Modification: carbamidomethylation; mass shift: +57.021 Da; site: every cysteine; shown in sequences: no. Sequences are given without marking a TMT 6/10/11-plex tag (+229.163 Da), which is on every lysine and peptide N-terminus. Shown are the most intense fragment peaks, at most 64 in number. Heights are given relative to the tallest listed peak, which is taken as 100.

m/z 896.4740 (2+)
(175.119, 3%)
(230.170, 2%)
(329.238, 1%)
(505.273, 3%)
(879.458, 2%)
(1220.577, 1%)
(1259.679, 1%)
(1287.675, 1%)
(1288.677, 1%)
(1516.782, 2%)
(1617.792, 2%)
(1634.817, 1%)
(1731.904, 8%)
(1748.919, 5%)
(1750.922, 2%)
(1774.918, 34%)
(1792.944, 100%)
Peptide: VSREELSQETQTR 90%
Calculated mass: 1790.9325 Da; Precursor mass error: +0.5 ppm; Share of listed intensity explained: 10%; Backbone bonds with an ion: 5 of 12; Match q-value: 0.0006
Assigned peaks: 175.12 is y1 | 505.27 is y4 | 1220.58 is y10 | 329.24 is b1 | 1287.68 is b9 | 1516.78 is b11 | 1259.68 is a9 | 230.17 is intact tag | 1288.68 is b9 M+1

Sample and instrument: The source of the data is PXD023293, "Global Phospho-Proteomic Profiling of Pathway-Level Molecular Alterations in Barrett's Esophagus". Organism(s): Homo sapiens. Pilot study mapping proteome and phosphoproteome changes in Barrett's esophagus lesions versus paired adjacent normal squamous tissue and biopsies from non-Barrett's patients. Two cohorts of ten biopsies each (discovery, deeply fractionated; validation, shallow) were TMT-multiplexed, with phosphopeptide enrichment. Recorded for this sample: material: esophageal biopsy; multiplexed: Barrett's esophagus, paired adjacent normal and non-Barrett's control biopsies. Digestion: trypsin. Instrument used: Q Exactive HF-X. Processing: isotope clusters collapsed and converted to charge 1; other peaks left as measured.